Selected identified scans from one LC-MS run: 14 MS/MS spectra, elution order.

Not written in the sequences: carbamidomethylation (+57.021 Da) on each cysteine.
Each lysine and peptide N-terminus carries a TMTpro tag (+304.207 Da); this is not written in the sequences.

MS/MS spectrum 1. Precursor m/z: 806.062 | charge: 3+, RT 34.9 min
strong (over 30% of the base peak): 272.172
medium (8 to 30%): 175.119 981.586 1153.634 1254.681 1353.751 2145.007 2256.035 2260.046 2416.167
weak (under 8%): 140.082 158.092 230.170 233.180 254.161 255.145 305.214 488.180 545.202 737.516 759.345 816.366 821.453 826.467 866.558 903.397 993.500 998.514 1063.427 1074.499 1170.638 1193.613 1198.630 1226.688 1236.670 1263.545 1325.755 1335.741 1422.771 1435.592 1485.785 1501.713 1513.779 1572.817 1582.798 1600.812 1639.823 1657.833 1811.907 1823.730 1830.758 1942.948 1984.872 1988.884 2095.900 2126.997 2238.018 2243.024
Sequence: KEDGDTVCSGPGMSDPR
Probability: 99%
Could also be: n/a
Cleavages seen: 13 of 16; Source protein: CLIP-associating protein 2 (Clasp2, Q99JD4)
Annotated peaks:
* 272.172 = y2
* 2145.007 = b15
* 2416.167 = parent
* 1153.634 = b5
* 175.119 = y1
* 981.586 = b3
* 1353.751 = b7
* 1254.681 = b6
* 1657.833 = b10
* 1513.779 = b8
* 1811.907 = b12
* 255.145 = y2-17
* 1263.545 = y12
* 1435.592 = y14
* 1600.812 = b9
* 488.180 = int PGMSD
* 1325.755 = a7
* 1063.427 = y10
* 1485.785 = a8
* 1639.823 = b10-18
* 2126.997 = b15-18
* 903.397 = y9
* 737.516 = b1
* 254.161 = y2-18
* 816.366 = y8
* 1335.741 = b7-18
* 1236.670 = b6-18
* 759.345 = y7
* 1582.798 = b9-18
* 866.558 = b2
* 1572.817 = a9
* 1942.948 = b13
* 158.092 = y1-17
* 305.214 = intact tag
* 1226.688 = a6

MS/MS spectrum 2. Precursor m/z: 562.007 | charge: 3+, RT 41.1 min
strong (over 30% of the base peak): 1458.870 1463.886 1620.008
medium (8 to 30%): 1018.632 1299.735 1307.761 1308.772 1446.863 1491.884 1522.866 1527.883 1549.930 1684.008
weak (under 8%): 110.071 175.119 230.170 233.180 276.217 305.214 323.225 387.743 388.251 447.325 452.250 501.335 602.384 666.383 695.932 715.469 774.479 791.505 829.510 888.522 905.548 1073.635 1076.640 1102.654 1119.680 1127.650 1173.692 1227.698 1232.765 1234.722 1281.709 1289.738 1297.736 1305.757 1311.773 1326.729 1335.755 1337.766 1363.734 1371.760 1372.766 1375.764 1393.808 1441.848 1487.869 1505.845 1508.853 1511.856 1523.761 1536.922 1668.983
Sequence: M(+15.99)LTINPSKR
Probability: 90%
Could also be: n/a
Cleavages seen: 6 of 8; Source protein: Calcium/calmodulin-dependent protein kinase type II subunit alpha (Camk2a, P11275)
Annotated peaks:
* 1684.008 = parent
* 1018.632 = y6
* 1491.884 = b8-18
* 791.505 = y4
* 1232.765 = y8
* 1119.680 = y7
* 175.119 = y1
* 905.548 = y5
* 774.479 = y4-17
* 829.510 = b5-64
* 888.522 = y5-17
* 602.384 = b3-64
* 666.383 = b3
* 1102.654 = y7-17
* 305.214 = intact tag
* 715.469 = b4-64
* 387.743 = y4-17^2
* 501.335 = b2-64
* 452.250 = b1

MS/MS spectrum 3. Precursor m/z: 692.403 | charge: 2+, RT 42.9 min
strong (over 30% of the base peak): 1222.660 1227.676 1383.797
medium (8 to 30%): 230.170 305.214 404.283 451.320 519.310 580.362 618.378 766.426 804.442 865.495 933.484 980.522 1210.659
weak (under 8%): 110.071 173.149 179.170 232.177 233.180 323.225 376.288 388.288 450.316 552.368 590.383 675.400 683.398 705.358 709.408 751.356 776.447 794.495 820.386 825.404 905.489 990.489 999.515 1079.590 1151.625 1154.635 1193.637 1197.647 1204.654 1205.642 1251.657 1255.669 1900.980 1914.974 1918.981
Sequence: VDVGEEK
Probability: 99%
Could also be: n/a
Cleavages seen: 6 of 6; Source protein: Cystatin-B (Cstb, P01041)
Annotated peaks:
* 1383.797 = parent
* 519.310 = b2
* 865.495 = y5
* 766.426 = y4
* 980.522 = y6
* 404.283 = b1
* 451.320 = y1
* 804.442 = b5
* 933.484 = b6
* 618.378 = b3
* 305.214 = intact tag
* 580.362 = y2
* 376.288 = a1
* 675.400 = b4
* 709.408 = y3
* 683.398 = parent-18^2
* 905.489 = a6
* 776.447 = a5
* 590.383 = a3

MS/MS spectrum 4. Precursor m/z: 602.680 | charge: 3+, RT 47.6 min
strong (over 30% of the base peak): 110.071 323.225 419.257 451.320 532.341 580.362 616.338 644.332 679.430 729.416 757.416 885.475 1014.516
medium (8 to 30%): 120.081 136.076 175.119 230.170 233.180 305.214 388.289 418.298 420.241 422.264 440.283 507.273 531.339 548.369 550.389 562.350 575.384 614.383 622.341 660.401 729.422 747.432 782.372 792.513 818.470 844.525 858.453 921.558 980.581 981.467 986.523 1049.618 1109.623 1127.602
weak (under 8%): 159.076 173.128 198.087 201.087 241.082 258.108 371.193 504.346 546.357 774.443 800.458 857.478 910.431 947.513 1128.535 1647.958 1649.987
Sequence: DSHIQEIVEK
Probability: 99%
Could also be: n/a
Cleavages seen: 9 of 9; Source protein: Nicotinamide-nucleotide adenylyltransferase (Nmnat3, F7F588)
Annotated peaks:
* 451.320 = y1
* 644.332 = b3
* 110.071 = Imm-H
* 1014.516 = b6
* 679.430 = y3
* 616.338 = a3
* 580.362 = y2
* 885.475 = b5
* 757.416 = b4
* 305.214 = intact tag
* 729.422 = a4
* 507.273 = b2
* 792.513 = y4
* 420.241 = b1
* 921.558 = y5
* 1049.618 = y6
* 1127.602 = b7
* 562.350 = y2-18
* 986.523 = a6
* 371.193 = int IQE
* 258.108 = int QE
* 857.478 = a5

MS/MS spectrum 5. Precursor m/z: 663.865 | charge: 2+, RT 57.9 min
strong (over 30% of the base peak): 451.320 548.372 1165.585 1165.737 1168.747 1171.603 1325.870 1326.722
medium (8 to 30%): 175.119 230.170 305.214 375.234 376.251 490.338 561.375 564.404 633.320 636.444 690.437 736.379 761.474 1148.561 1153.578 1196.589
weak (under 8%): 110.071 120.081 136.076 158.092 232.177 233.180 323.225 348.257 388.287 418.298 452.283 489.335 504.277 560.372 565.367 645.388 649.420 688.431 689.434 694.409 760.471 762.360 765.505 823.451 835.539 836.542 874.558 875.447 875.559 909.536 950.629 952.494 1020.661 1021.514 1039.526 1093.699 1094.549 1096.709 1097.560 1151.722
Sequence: FIEEESLR
Probability: 90%
Could also be: n/a
Cleavages seen: 7 of 7; Source protein: FERRY endosomal RAB5 effector complex subunit 3 (Ferry3, D4A770)
Annotated peaks:
* 1326.722 = parent
* 175.119 = y1
* 305.214 = intact tag
* 633.320 = y5
* 375.234 = y3
* 823.451 = b4
* 452.283 = b1
* 694.409 = b3
* 504.277 = y4
* 1021.514 = b6-18
* 952.494 = b5
* 875.447 = y7
* 565.367 = b2
* 1039.526 = b6
* 762.360 = y6
* 158.092 = y1-17
* 120.081 = Imm-F

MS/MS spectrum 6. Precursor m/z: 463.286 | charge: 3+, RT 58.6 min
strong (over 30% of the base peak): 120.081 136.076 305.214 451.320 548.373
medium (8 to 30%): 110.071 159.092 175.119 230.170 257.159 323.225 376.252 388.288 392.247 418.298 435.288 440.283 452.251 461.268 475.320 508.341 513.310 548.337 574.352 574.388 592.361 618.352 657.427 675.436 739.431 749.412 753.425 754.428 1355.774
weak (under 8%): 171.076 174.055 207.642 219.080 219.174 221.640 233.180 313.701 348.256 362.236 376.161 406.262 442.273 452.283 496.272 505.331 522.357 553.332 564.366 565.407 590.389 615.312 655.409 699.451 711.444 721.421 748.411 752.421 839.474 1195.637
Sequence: ISSFTPK
Probability: 98%
Could also be: n/a
Cleavages seen: 6 of 6; Source protein: Regulating synaptic membrane exocytosis protein 1 (Rims1, Q9JIR4)
Annotated peaks:
* 451.320 = y1
* 548.373 = y2
* 120.081 = Imm-F
* 305.214 = intact tag
* 418.298 = b1
* 592.361 = b3
* 574.352 = b3-18
* 739.431 = b4
* 505.331 = b2
* 721.421 = b4-18
* 564.366 = a3

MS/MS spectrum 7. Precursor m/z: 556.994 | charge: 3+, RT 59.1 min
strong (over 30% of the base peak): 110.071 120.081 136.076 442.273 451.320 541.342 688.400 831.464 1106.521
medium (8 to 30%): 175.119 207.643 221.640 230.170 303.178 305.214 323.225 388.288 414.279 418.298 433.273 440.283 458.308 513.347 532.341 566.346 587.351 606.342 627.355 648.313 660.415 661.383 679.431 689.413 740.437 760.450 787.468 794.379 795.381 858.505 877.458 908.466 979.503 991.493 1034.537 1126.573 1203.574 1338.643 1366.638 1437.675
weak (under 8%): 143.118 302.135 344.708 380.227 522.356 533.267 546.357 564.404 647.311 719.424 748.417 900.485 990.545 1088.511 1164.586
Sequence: QVESELIDK
Probability: 90%
Could also be: n/a
Cleavages seen: 8 of 8
Annotated peaks:
* 451.320 = y1
* 877.458 = b5
* 305.214 = intact tag
* 566.346 = y2
* 661.383 = b3
* 433.273 = b1
* 679.431 = y3
* 532.341 = b2
* 748.417 = b4
* 990.545 = b6

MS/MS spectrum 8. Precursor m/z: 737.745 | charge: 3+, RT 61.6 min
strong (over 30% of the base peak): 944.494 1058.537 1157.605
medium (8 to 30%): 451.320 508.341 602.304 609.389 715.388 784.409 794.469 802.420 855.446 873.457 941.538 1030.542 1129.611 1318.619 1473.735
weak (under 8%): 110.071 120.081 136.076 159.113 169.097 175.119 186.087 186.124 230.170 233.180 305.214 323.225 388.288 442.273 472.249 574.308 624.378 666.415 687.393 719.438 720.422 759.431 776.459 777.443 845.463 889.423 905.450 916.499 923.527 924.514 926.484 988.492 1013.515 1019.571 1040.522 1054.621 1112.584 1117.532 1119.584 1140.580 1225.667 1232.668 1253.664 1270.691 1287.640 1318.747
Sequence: HCLSAANVIFGQTGK
Probability: 99%
Could also be: n/a
Cleavages seen: 13 of 14; Source protein: KIF-binding protein (Kifbp, Q4G074)
Annotated peaks:
* 1058.537 = b7
* 1157.605 = b8
* 944.494 = b6
* 873.457 = b5
* 508.341 = y2
* 794.469 = y5
* 609.389 = y3
* 941.538 = y6
* 855.446 = b5-18
* 802.420 = b4
* 715.388 = b3
* 1030.542 = a7
* 784.409 = b4-18
* 602.304 = b2
* 451.320 = y1
* 1129.611 = a8
* 442.273 = b1
* 120.081 = Imm-F
* 1054.621 = y7
* 1270.691 = b9
* 305.214 = intact tag
* 687.393 = a3
* 719.438 = y4-18
* 1040.522 = b7-18
* 720.422 = y4-17
* 110.071 = Imm-H
* 574.308 = a2
* 845.463 = a5
* 916.499 = a6
* 777.443 = y5-17
* 186.087 = int AN
* 926.484 = b6-18
* 1140.580 = b8-17
* 924.514 = y6-17
* 923.527 = y6-18
* 776.459 = y5-18
* 1253.664 = b9-17

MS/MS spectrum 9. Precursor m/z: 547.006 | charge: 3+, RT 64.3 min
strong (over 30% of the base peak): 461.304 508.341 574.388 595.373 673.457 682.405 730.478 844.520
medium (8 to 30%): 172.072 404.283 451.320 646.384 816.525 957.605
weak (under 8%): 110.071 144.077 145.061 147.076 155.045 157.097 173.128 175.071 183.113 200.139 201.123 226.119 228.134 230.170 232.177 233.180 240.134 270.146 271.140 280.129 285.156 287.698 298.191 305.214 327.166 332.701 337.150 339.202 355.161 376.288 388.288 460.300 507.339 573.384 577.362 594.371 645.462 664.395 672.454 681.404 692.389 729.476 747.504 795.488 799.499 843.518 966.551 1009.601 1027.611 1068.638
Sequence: VGIVGNLSSGK
Probability: 99%
Could also be: n/a
Cleavages seen: 10 of 10; Source protein: Arf-GAP with GTPase, ANK repeat and PH domain-containing protein 3 (Agap3, A0A0G2K2D4)
Annotated peaks:
* 574.388 = b3
* 844.520 = b6
* 682.405 = y4
* 595.373 = y3
* 730.478 = b5
* 673.457 = b4
* 508.341 = y2
* 461.304 = b2
* 451.320 = y1
* 957.605 = b7
* 404.283 = b1
* 816.525 = a6
* 172.072 = int GN
* 271.140 = int VGN
* 305.214 = intact tag
* 664.395 = y4-18
* 200.139 = int NL-28
* 795.488 = y5
* 147.076 = int SS-28
* 1027.611 = b8-17
* 376.288 = a1
* 183.113 = int LS-18
* 645.462 = a4
* 157.097 = int VG
* 577.362 = y3-18
* 201.123 = int LS
* 173.128 = int LS-28
* 285.156 = int GNL
* 145.061 = int SG
* 175.071 = int SS
* 228.134 = int NL
* 332.701 = y4-18^2
* 298.191 = y3^2
* 144.077 = int GN-28
* 966.551 = y7

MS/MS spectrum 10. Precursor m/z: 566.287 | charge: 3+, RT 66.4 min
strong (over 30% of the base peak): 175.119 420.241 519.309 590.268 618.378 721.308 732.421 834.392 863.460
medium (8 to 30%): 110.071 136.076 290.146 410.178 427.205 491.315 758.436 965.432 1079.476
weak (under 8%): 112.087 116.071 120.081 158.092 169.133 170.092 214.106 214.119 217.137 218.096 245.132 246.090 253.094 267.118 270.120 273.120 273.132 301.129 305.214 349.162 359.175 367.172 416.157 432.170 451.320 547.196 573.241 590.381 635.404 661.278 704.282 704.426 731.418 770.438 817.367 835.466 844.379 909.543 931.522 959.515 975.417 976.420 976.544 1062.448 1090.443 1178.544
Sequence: DVVNMLMYHDR
Probability: 99%
Could also be: n/a
Cleavages seen: 10 of 10; Source protein: Glycogen phosphorylase, brain form (Pygb, P53534)
Annotated peaks:
* 732.421 = b4
* 721.308 = y5
* 519.309 = b2
* 618.378 = b3
* 834.392 = y6
* 420.241 = b1
* 590.268 = y4
* 175.119 = y1
* 863.460 = b5
* 1079.476 = y8
* 965.432 = y7
* 427.205 = y3
* 110.071 = Imm-H
* 491.315 = a2
* 410.178 = y3-17
* 136.076 = Imm-Y
* 290.146 = y2
* 704.426 = a4
* 704.282 = y5-17
* 253.094 = int HD
* 301.129 = int YH
* 835.466 = a5
* 573.241 = y4-17
* 217.137 = int ML-28
* 1062.448 = y8-17
* 590.381 = a3
* 214.106 = y3^2
* 976.544 = b6
* 214.119 = int VN
* 817.367 = y6-17
* 432.170 = int MYH
* 218.096 = int NM-28
* 246.090 = int NM
* 359.175 = int NML
* 416.157 = int YHD
* 547.196 = int MYHD
* 245.132 = int ML
* 158.092 = y1-17
* 959.515 = b6-17
* 112.087 = Imm-R-17
* 273.120 = y2-17
* 1178.544 = y9
* 305.214 = intact tag
* 273.132 = int YH-28

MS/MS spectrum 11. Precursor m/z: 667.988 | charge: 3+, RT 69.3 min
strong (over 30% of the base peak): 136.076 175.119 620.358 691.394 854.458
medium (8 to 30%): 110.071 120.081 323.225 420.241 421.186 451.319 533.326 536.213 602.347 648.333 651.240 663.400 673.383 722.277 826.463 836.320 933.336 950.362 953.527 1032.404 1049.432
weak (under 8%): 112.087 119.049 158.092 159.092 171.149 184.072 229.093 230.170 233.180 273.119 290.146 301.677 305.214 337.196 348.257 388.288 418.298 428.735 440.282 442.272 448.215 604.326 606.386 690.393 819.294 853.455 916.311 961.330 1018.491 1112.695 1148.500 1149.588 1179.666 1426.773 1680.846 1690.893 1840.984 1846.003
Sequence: DLSAYVVNNADDMDR
Probability: 99%
Could also be: n/a
Cleavages seen: 14 of 14
Annotated peaks:
* 691.394 = b4
* 136.076 = Imm-Y
* 854.458 = b5
* 175.119 = y1
* 620.358 = b3
* 950.362 = y8
* 1049.432 = y9
* 536.213 = y4
* 421.186 = y3
* 602.347 = b3-18
* 420.241 = b1
* 826.463 = a5
* 953.527 = b6
* 836.320 = y7
* 673.383 = b4-18
* 722.277 = y6
* 651.240 = y5
* 933.336 = y8-17
* 663.400 = a4
* 533.326 = b2
* 1032.404 = y9-17
* 305.214 = intact tag
* 819.294 = y7-17
* 1148.500 = y10
* 158.092 = y1-17
* 273.119 = y2-17
* 112.087 = Imm-R-17
* 229.093 = int NN
* 290.146 = y2

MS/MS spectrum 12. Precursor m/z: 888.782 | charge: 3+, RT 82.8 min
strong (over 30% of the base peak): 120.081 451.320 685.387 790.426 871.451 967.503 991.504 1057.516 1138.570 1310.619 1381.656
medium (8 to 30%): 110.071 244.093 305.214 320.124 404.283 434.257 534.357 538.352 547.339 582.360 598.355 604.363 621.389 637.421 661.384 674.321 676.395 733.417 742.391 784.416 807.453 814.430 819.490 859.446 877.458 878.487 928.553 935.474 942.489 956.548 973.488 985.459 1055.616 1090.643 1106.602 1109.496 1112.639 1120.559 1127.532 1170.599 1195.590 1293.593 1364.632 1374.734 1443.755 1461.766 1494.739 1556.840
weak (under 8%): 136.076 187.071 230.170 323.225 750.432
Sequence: ELGGESNFGDALLDAGESM(+15.99)K
Probability: 99%
Could also be: n/a
Cleavages seen: 19 of 19; Source protein: Endophilin-A2 (Sh3gl1, O35964)
Annotated peaks:
* 991.504 = b7
* 1138.570 = b8
* 790.426 = b5
* 451.320 = y1
* 120.081 = Imm-F
* 685.387 = y3
* 871.451 = y5
* 1381.656 = b11
* 1057.516 = y7
* 1310.619 = b10
* 807.453 = y5-64
* 547.339 = b2
* 621.389 = y3-64
* 877.458 = b6
* 1293.593 = b10-17
* 973.488 = b7-18
* 604.363 = b3
* 942.489 = y6
* 661.384 = b4
* 434.257 = b1
* 1170.599 = y8
* 1364.632 = b11-17
* 859.446 = b6-18
* 878.487 = y6-64
* 320.124 = int FGD
* 598.355 = y2
* 1106.602 = y8-64
* 1195.590 = b9
* 1494.739 = b12
* 1120.559 = b8-18
* 305.214 = intact tag
* 814.430 = y4
* 534.357 = y2-64
* 244.093 = int GGE
* 187.071 = int GE
* 750.432 = y4-64

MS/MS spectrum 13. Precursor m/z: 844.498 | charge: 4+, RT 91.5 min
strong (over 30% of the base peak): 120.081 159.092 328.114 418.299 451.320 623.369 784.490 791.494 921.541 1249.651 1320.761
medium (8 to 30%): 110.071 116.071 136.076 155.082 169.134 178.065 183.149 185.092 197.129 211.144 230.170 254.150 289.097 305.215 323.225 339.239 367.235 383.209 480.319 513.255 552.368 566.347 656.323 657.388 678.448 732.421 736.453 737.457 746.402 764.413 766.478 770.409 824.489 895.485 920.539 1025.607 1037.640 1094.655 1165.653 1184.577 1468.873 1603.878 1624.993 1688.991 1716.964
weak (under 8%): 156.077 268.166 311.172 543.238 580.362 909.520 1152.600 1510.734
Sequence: LPPTAPGVGPLLLQLGPEPPTPHPGVSK
Probability: 90%
Could also be: n/a
Cleavages seen: 10 of 27; Source protein: SH3 and multiple ankyrin repeat domains protein 1 (Shank1, Q9WV48)
Annotated peaks:
* 1320.761 = y10
* 451.320 = y1
* 784.490 = b5
* 418.299 = b1
* 791.494 = y5
* 1603.878 = y13
* 367.235 = int VGPL
* 254.150 = int PGV
* 1094.655 = b9
* 1025.607 = y7
* 305.215 = intact tag
* 1037.640 = b8
* 110.071 = Imm-H
* 1716.964 = y14
* 766.478 = b5-18
* 268.166 = int GPL
* 311.172 = int PGVG

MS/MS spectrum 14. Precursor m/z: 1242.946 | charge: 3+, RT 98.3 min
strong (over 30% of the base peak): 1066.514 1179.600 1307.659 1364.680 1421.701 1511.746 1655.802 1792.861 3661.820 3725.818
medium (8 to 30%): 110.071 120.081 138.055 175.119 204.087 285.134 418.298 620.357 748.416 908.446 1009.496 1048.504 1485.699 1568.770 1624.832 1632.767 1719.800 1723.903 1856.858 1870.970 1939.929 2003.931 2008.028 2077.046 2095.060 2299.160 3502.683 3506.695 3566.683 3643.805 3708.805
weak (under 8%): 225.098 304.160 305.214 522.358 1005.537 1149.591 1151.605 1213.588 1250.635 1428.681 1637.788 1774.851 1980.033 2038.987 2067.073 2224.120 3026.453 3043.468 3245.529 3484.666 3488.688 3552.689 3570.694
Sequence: LSDQCTGLQGFLVFHSFGGGTGSGFTSLLM(+15.99)ER
Probability: 99%
Could also be: n/a
Cleavages seen: 20 of 31; Source protein: Tubulin alpha-4A chain (Tuba4a, Q5XIF6)
Annotated peaks:
* 1364.680 = b10
* 1179.600 = b8
* 1655.802 = y17-64
* 1792.861 = y18-64
* 1066.514 = b7
* 1307.659 = b9
* 1511.746 = b11
* 1421.701 = y15-64
* 1568.770 = y16-64
* 110.071 = Imm-H
* 1719.800 = y17
* 1939.929 = y19-64
* 1624.832 = b12
* 1856.858 = y18
* 1048.504 = b7-18
* 620.357 = b3
* 418.298 = b1
* 1723.903 = b13
* 1485.699 = y15
* 1009.496 = b6
* 2003.931 = y19
* 2095.060 = b16
* 908.446 = b5
* 748.416 = b4
* 1632.767 = y16
* 2008.028 = b15
* 2077.046 = b16-18
* 120.081 = Imm-F
* 2299.160 = b18
* 175.119 = y1
* 1870.970 = b14
* 285.134 = int FH
* 3245.529 = y31-64
* 3552.689 = b31
* 2224.120 = b17-18
* 1213.588 = y11
* 1151.605 = a8
* 1980.033 = a15
* 1149.591 = y11-64
* 3043.468 = y29-64
* 305.214 = intact tag
* 2067.073 = a16
* 1428.681 = y14
* 225.098 = int HS
* 304.160 = y2
* 1005.537 = y9-64
* 1250.635 = y12-64
* 2038.987 = y20-64

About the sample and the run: The sample was sourced from Rattus norvegicus. Sample conditions: material: hippocampus; time: young adult (8 weeks old at start); tmt mix: ethanol gavage and water gavage rats; fraction: 17. For digestion, trypsin was used. Instrument for these spectra: Q Exactive HF.